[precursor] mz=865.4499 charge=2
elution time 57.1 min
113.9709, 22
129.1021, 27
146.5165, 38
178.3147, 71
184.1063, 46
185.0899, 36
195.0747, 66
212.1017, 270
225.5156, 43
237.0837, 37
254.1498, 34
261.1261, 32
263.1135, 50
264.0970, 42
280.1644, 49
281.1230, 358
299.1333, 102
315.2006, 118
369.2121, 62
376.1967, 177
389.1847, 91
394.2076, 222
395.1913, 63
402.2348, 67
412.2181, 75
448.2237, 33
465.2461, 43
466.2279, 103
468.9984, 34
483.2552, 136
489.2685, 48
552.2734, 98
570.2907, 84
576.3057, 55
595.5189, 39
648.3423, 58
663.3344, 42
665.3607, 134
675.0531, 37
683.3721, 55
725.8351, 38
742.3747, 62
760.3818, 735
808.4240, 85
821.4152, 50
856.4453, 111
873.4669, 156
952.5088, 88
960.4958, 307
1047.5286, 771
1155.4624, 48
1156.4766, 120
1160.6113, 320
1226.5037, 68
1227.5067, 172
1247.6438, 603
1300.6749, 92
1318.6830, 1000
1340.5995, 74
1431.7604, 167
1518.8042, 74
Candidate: NPSIASLSSLPSSSSPAK
How sure: firm
Calculated monoisotopic mass: 1728.8894 Da
Precursor mass error: -2.4 ppm
Matched intensity: 83%
Backbone bonds with an ion: 15 of 17
Measured neutral mass: 1728.885 Da
Order not fixed by the main ion series: P16-K18
Labelled peaks:
y3: 315.20
y4: 402.23
y5: 489.27
y6: 576.31
y7: 663.33
y8: 760.38
y9: 873.47
y10: 960.50
y11: 1047.53
y12: 1160.61
y13: 1247.64
y14: 1318.68
y15: 1431.76
y16: 1518.80
y17 2+: 808.42
b2: 212.10
b3: 299.13
b4: 412.22
b5: 483.26
b6: 570.29
b7: 683.37
y1-H2O: 129.10
y8-H2O: 742.37
y14-H2O: 1300.67
b2-NH3: 195.07
b3-H2O: 281.12
b4-H2O: 394.21
b4-NH3: 395.19
b5-H2O: 465.25
b5-NH3: 466.23
b6-H2O: 552.27
b7-H2O: 665.36
b10-H2O: 952.51
a2: 184.11
precursor-H2O 2+: 856.45
int(PS): 185.09
int(PSIA): 369.21

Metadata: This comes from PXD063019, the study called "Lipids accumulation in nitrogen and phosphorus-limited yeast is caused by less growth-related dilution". The study's record names Yarrowia lipolytica and Rhodotorula toruloides. Conditions of this sample: strain: IFO0880; material: cells; method: label-free data-dependent acquisition, Orbitrap Fusion Lumos. Cleavage enzyme: trypsin. MS2 fragmentation method: HCD.